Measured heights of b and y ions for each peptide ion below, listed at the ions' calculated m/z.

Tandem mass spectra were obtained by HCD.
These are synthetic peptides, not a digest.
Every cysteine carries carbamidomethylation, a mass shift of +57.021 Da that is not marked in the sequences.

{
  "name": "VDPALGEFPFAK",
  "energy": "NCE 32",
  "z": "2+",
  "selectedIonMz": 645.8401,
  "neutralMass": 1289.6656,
  "peak_list": [
  {"mz": 147.113, "intensity": 90, "ann": "y1"},
  {"mz": 215.103, "intensity": 170, "ann": "b2"},
  {"mz": 218.150, "intensity": 130, "ann": "y2"},
  {"mz": 312.155, "intensity": 90, "ann": "b3"},
  {"mz": 365.218, "intensity": 40, "ann": "y3"},
  {"mz": 383.193, "intensity": 140, "ann": "b4"},
  {"mz": 398.205, "intensity": 10, "ann": "y7^2+"},
  {"mz": 454.747, "intensity": 20, "ann": "y8^2+"},
  {"mz": 462.271, "intensity": 759, "ann": "y4"},
  {"mz": 496.277, "intensity": 120, "ann": "b5"},
  {"mz": 538.792, "intensity": 909, "ann": "y10^2+"},
  {"mz": 553.298, "intensity": 20, "ann": "b6"},
  {"mz": 596.306, "intensity": 10, "ann": "y11^2+"},
  {"mz": 609.340, "intensity": 320, "ann": "y5"},
  {"mz": 738.382, "intensity": 110, "ann": "y6"},
  {"mz": 795.404, "intensity": 999, "ann": "y7"},
  {"mz": 908.488, "intensity": 759, "ann": "y8"},
  {"mz": 979.525, "intensity": 410, "ann": "y9"},
  {"mz": 1076.578, "intensity": 210, "ann": "y10"},
  {"mz": 1191.604, "intensity": 20, "ann": "y11"}
]
}

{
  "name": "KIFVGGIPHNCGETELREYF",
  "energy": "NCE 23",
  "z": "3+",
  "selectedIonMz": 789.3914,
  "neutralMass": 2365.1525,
  "peak_list": [
  {"mz": 242.186, "intensity": 285, "ann": "b2"},
  {"mz": 715.450, "intensity": 143, "ann": "b7"},
  {"mz": 826.362, "intensity": 856, "ann": "y13^2+"},
  {"mz": 939.926, "intensity": 571, "ann": "y16^2+"},
  {"mz": 989.460, "intensity": 428, "ann": "y17^2+"},
  {"mz": 1062.994, "intensity": 999, "ann": "y18^2+"},
  {"mz": 1119.536, "intensity": 428, "ann": "y19^2+"}
]
}

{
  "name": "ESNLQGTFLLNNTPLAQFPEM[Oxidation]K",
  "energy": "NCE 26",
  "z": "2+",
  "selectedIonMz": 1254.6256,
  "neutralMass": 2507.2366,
  "peak_list": [
  {"mz": 294.148, "intensity": 120, "ann": "y2"},
  {"mz": 331.125, "intensity": 120, "ann": "b3"},
  {"mz": 444.209, "intensity": 140, "ann": "b4"},
  {"mz": 520.244, "intensity": 999, "ann": "y4"},
  {"mz": 572.267, "intensity": 120, "ann": "b5"},
  {"mz": 667.312, "intensity": 460, "ann": "y5"},
  {"mz": 730.337, "intensity": 70, "ann": "b7"},
  {"mz": 795.371, "intensity": 190, "ann": "y6"},
  {"mz": 866.408, "intensity": 220, "ann": "y7"},
  {"mz": 877.405, "intensity": 100, "ann": "b8"},
  {"mz": 990.489, "intensity": 130, "ann": "b9"},
  {"mz": 1076.544, "intensity": 509, "ann": "y9"},
  {"mz": 1103.573, "intensity": 90, "ann": "b10"},
  {"mz": 1177.592, "intensity": 130, "ann": "y10"},
  {"mz": 1217.616, "intensity": 30, "ann": "b11"},
  {"mz": 1291.635, "intensity": 130, "ann": "y11"},
  {"mz": 1331.659, "intensity": 30, "ann": "b12"},
  {"mz": 1405.678, "intensity": 280, "ann": "y12"},
  {"mz": 1432.707, "intensity": 40, "ann": "b13"},
  {"mz": 1518.762, "intensity": 160, "ann": "y13"},
  {"mz": 1631.846, "intensity": 90, "ann": "y14"}
]
}

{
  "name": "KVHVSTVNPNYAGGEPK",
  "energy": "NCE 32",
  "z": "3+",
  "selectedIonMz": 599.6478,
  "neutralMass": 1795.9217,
  "peak_list": [
  {"mz": 147.113, "intensity": 163, "ann": "y1"},
  {"mz": 187.108, "intensity": 23, "ann": "y3^2+"},
  {"mz": 228.171, "intensity": 23, "ann": "b2"},
  {"mz": 244.166, "intensity": 999, "ann": "y2"},
  {"mz": 326.692, "intensity": 93, "ann": "b6^2+"},
  {"mz": 365.230, "intensity": 128, "ann": "b3"},
  {"mz": 373.208, "intensity": 23, "ann": "y3"},
  {"mz": 376.227, "intensity": 116, "ann": "b7^2+"},
  {"mz": 430.230, "intensity": 93, "ann": "y4"},
  {"mz": 433.248, "intensity": 267, "ann": "b8^2+"},
  {"mz": 464.298, "intensity": 197, "ann": "b4"},
  {"mz": 466.727, "intensity": 883, "ann": "y9^2+"},
  {"mz": 481.775, "intensity": 93, "ann": "b9^2+"},
  {"mz": 487.251, "intensity": 674, "ann": "y5"},
  {"mz": 523.749, "intensity": 23, "ann": "y10^2+"},
  {"mz": 538.796, "intensity": 105, "ann": "b10^2+"},
  {"mz": 551.330, "intensity": 70, "ann": "b5"},
  {"mz": 558.288, "intensity": 837, "ann": "y6"},
  {"mz": 620.328, "intensity": 70, "ann": "b11^2+"},
  {"mz": 652.378, "intensity": 221, "ann": "b6"},
  {"mz": 721.352, "intensity": 697, "ann": "y7"},
  {"mz": 751.446, "intensity": 302, "ann": "b7"},
  {"mz": 777.389, "intensity": 46, "ann": "b15^2+"},
  {"mz": 785.386, "intensity": 23, "ann": "y15^2+"},
  {"mz": 835.394, "intensity": 302, "ann": "y8"},
  {"mz": 865.489, "intensity": 732, "ann": "b8"},
  {"mz": 932.447, "intensity": 639, "ann": "y9"},
  {"mz": 1046.490, "intensity": 93, "ann": "y10"},
  {"mz": 1076.585, "intensity": 70, "ann": "b10"}
]
}

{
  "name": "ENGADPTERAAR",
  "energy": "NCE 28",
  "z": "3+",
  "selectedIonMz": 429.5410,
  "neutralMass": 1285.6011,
  "peak_list": [
  {"mz": 175.119, "intensity": 30, "ann": "y1"},
  {"mz": 237.151, "intensity": 20, "ann": "y4^2+"},
  {"mz": 244.093, "intensity": 20, "ann": "b2"},
  {"mz": 352.196, "intensity": 30, "ann": "y6^2+"},
  {"mz": 400.722, "intensity": 999, "ann": "y7^2+"},
  {"mz": 458.236, "intensity": 360, "ann": "y8^2+"},
  {"mz": 493.754, "intensity": 90, "ann": "y9^2+"},
  {"mz": 522.265, "intensity": 370, "ann": "y10^2+"},
  {"mz": 579.286, "intensity": 50, "ann": "y11^2+"}
]
}

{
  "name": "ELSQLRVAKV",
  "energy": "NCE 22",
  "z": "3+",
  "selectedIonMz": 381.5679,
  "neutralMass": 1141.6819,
  "peak_list": [
  {"mz": 118.086, "intensity": 20, "ann": "y1"},
  {"mz": 243.134, "intensity": 10, "ann": "b2"},
  {"mz": 246.181, "intensity": 20, "ann": "y2"},
  {"mz": 286.698, "intensity": 70, "ann": "y5^2+"},
  {"mz": 317.218, "intensity": 10, "ann": "y3"},
  {"mz": 343.240, "intensity": 290, "ann": "y6^2+"},
  {"mz": 407.269, "intensity": 190, "ann": "y7^2+"},
  {"mz": 416.287, "intensity": 20, "ann": "y4"},
  {"mz": 450.785, "intensity": 999, "ann": "y8^2+"},
  {"mz": 507.327, "intensity": 40, "ann": "y9^2+"},
  {"mz": 513.309, "intensity": 10, "ann": "b9^2+"},
  {"mz": 685.472, "intensity": 10, "ann": "y6"}
]
}

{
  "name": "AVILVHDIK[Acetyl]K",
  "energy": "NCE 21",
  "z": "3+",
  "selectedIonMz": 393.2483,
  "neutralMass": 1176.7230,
  "peak_list": [
  {"mz": 147.113, "intensity": 60, "ann": "y1"},
  {"mz": 171.113, "intensity": 130, "ann": "b2"},
  {"mz": 284.197, "intensity": 30, "ann": "b3"},
  {"mz": 317.218, "intensity": 20, "ann": "y2"},
  {"mz": 341.698, "intensity": 90, "ann": "y5^2+"},
  {"mz": 391.232, "intensity": 150, "ann": "y6^2+"},
  {"mz": 430.302, "intensity": 50, "ann": "y3"},
  {"mz": 447.774, "intensity": 230, "ann": "y7^2+"},
  {"mz": 504.316, "intensity": 999, "ann": "y8^2+"},
  {"mz": 516.316, "intensity": 100, "ann": "b9^2+"},
  {"mz": 545.329, "intensity": 40, "ann": "y4"},
  {"mz": 553.850, "intensity": 80, "ann": "y9^2+"},
  {"mz": 682.388, "intensity": 100, "ann": "y5"},
  {"mz": 781.457, "intensity": 100, "ann": "y6"},
  {"mz": 861.519, "intensity": 20, "ann": "b8"},
  {"mz": 894.541, "intensity": 30, "ann": "y7"}
]
}

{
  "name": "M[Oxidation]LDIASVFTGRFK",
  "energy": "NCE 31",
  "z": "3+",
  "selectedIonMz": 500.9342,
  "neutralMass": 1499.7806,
  "peak_list": [
  {"mz": 147.113, "intensity": 50, "ann": "y1"},
  {"mz": 254.156, "intensity": 30, "ann": "y4^2+"},
  {"mz": 261.127, "intensity": 210, "ann": "b2"},
  {"mz": 294.181, "intensity": 40, "ann": "y2"},
  {"mz": 304.679, "intensity": 150, "ann": "y5^2+"},
  {"mz": 376.154, "intensity": 170, "ann": "b3"},
  {"mz": 378.214, "intensity": 500, "ann": "y6^2+"},
  {"mz": 427.748, "intensity": 90, "ann": "y7^2+"},
  {"mz": 450.282, "intensity": 20, "ann": "y3"},
  {"mz": 471.264, "intensity": 230, "ann": "y8^2+"},
  {"mz": 489.238, "intensity": 100, "ann": "b4"},
  {"mz": 506.782, "intensity": 460, "ann": "y9^2+"},
  {"mz": 507.304, "intensity": 589, "ann": "y4"},
  {"mz": 560.275, "intensity": 90, "ann": "b5"},
  {"mz": 563.324, "intensity": 230, "ann": "y10^2+"},
  {"mz": 608.352, "intensity": 999, "ann": "y5"},
  {"mz": 620.838, "intensity": 589, "ann": "y11^2+"},
  {"mz": 647.307, "intensity": 100, "ann": "b6"},
  {"mz": 677.380, "intensity": 160, "ann": "y12^2+"},
  {"mz": 746.375, "intensity": 30, "ann": "b7"},
  {"mz": 755.420, "intensity": 969, "ann": "y6"},
  {"mz": 854.488, "intensity": 120, "ann": "y7"},
  {"mz": 941.520, "intensity": 180, "ann": "y8"},
  {"mz": 1012.557, "intensity": 120, "ann": "y9"}
]
}

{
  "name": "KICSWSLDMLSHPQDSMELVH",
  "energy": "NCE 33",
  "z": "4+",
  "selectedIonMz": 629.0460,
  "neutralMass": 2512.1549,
  "peak_list": [
  {"mz": 156.077, "intensity": 999, "ann": "y1"},
  {"mz": 242.186, "intensity": 30, "ann": "b2"},
  {"mz": 245.128, "intensity": 20, "ann": "b4^2+"},
  {"mz": 255.145, "intensity": 150, "ann": "y2"},
  {"mz": 368.229, "intensity": 40, "ann": "y3"},
  {"mz": 381.684, "intensity": 10, "ann": "b6^2+"},
  {"mz": 402.217, "intensity": 50, "ann": "b3"},
  {"mz": 489.249, "intensity": 60, "ann": "b4"},
  {"mz": 497.272, "intensity": 30, "ann": "y4"},
  {"mz": 528.245, "intensity": 60, "ann": "y9^2+"},
  {"mz": 596.774, "intensity": 60, "ann": "y10^2+"},
  {"mz": 628.312, "intensity": 10, "ann": "y5"},
  {"mz": 640.290, "intensity": 90, "ann": "y11^2+"},
  {"mz": 675.328, "intensity": 60, "ann": "b5"},
  {"mz": 696.832, "intensity": 120, "ann": "y12^2+"},
  {"mz": 715.344, "intensity": 20, "ann": "y6"},
  {"mz": 762.360, "intensity": 270, "ann": "b6"},
  {"mz": 819.866, "intensity": 160, "ann": "y14^2+"},
  {"mz": 830.371, "intensity": 20, "ann": "y7"},
  {"mz": 875.444, "intensity": 20, "ann": "b7"},
  {"mz": 876.408, "intensity": 40, "ann": "y15^2+"},
  {"mz": 919.924, "intensity": 10, "ann": "y16^2+"},
  {"mz": 990.471, "intensity": 50, "ann": "b8"},
  {"mz": 1055.483, "intensity": 140, "ann": "y9"},
  {"mz": 1056.480, "intensity": 70, "ann": "y18^2+"}
]
}

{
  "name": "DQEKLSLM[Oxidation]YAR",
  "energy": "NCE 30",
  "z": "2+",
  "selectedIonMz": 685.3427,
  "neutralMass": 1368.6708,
  "peak_list": [
  {"mz": 175.119, "intensity": 40, "ann": "y1"},
  {"mz": 244.093, "intensity": 939, "ann": "b2"},
  {"mz": 373.135, "intensity": 999, "ann": "b3"},
  {"mz": 409.219, "intensity": 20, "ann": "y3"},
  {"mz": 499.279, "intensity": 140, "ann": "y8^2+"},
  {"mz": 556.255, "intensity": 30, "ann": "y4"},
  {"mz": 563.800, "intensity": 140, "ann": "y9^2+"},
  {"mz": 627.829, "intensity": 210, "ann": "y10^2+"},
  {"mz": 669.339, "intensity": 30, "ann": "y5"},
  {"mz": 756.371, "intensity": 60, "ann": "y6"},
  {"mz": 869.455, "intensity": 20, "ann": "y7"},
  {"mz": 997.550, "intensity": 509, "ann": "y8"},
  {"mz": 1126.593, "intensity": 440, "ann": "y9"}
]
}

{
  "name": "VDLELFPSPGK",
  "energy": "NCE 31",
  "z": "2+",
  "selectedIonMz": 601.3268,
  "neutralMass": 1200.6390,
  "peak_list": [
  {"mz": 147.113, "intensity": 110, "ann": "y1"},
  {"mz": 204.134, "intensity": 50, "ann": "y2"},
  {"mz": 215.103, "intensity": 390, "ann": "b2"},
  {"mz": 301.187, "intensity": 729, "ann": "y3"},
  {"mz": 328.187, "intensity": 230, "ann": "b3"},
  {"mz": 373.216, "intensity": 20, "ann": "y7^2+"},
  {"mz": 388.219, "intensity": 150, "ann": "y4"},
  {"mz": 457.229, "intensity": 170, "ann": "b4"},
  {"mz": 485.272, "intensity": 999, "ann": "y5"},
  {"mz": 494.279, "intensity": 20, "ann": "y9^2+"},
  {"mz": 570.313, "intensity": 60, "ann": "b5"},
  {"mz": 632.340, "intensity": 769, "ann": "y6"},
  {"mz": 717.382, "intensity": 20, "ann": "b6"},
  {"mz": 745.424, "intensity": 669, "ann": "y7"},
  {"mz": 874.467, "intensity": 470, "ann": "y8"},
  {"mz": 987.551, "intensity": 260, "ann": "y9"},
  {"mz": 1102.578, "intensity": 240, "ann": "y10"}
]
}

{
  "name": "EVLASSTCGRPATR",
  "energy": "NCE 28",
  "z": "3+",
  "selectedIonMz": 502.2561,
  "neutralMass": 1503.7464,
  "peak_list": [
  {"mz": 175.119, "intensity": 20, "ann": "y1"},
  {"mz": 229.118, "intensity": 150, "ann": "b2"},
  {"mz": 342.202, "intensity": 30, "ann": "b3"},
  {"mz": 409.208, "intensity": 20, "ann": "y7^2+"},
  {"mz": 444.257, "intensity": 20, "ann": "y4"},
  {"mz": 459.732, "intensity": 70, "ann": "y8^2+"},
  {"mz": 503.248, "intensity": 260, "ann": "y9^2+"},
  {"mz": 546.764, "intensity": 999, "ann": "y10^2+"},
  {"mz": 582.283, "intensity": 969, "ann": "y11^2+"},
  {"mz": 638.825, "intensity": 859, "ann": "y12^2+"},
  {"mz": 688.351, "intensity": 50, "ann": "b7"}
]
}

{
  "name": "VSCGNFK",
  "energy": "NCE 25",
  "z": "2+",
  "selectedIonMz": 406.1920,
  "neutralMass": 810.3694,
  "peak_list": [
  {"mz": 147.113, "intensity": 20, "ann": "y1"},
  {"mz": 187.108, "intensity": 210, "ann": "b2"},
  {"mz": 294.181, "intensity": 30, "ann": "y2"},
  {"mz": 313.142, "intensity": 90, "ann": "y5^2+"},
  {"mz": 356.658, "intensity": 100, "ann": "y6^2+"},
  {"mz": 408.224, "intensity": 20, "ann": "y3"},
  {"mz": 465.246, "intensity": 170, "ann": "y4"},
  {"mz": 625.276, "intensity": 559, "ann": "y5"},
  {"mz": 712.308, "intensity": 999, "ann": "y6"}
]
}

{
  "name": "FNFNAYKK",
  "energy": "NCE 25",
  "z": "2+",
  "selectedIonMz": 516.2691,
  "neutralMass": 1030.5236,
  "peak_list": [
  {"mz": 147.113, "intensity": 200, "ann": "y1"},
  {"mz": 262.119, "intensity": 789, "ann": "b2"},
  {"mz": 275.208, "intensity": 100, "ann": "y2"},
  {"mz": 385.713, "intensity": 70, "ann": "y6^2+"},
  {"mz": 409.187, "intensity": 70, "ann": "b3"},
  {"mz": 438.271, "intensity": 90, "ann": "y3"},
  {"mz": 442.735, "intensity": 380, "ann": "y7^2+"},
  {"mz": 509.308, "intensity": 130, "ann": "y4"},
  {"mz": 523.230, "intensity": 30, "ann": "b4"},
  {"mz": 594.267, "intensity": 60, "ann": "b5"},
  {"mz": 623.351, "intensity": 310, "ann": "y5"},
  {"mz": 757.330, "intensity": 50, "ann": "b6"},
  {"mz": 770.420, "intensity": 999, "ann": "y6"},
  {"mz": 884.462, "intensity": 290, "ann": "y7"}
]
}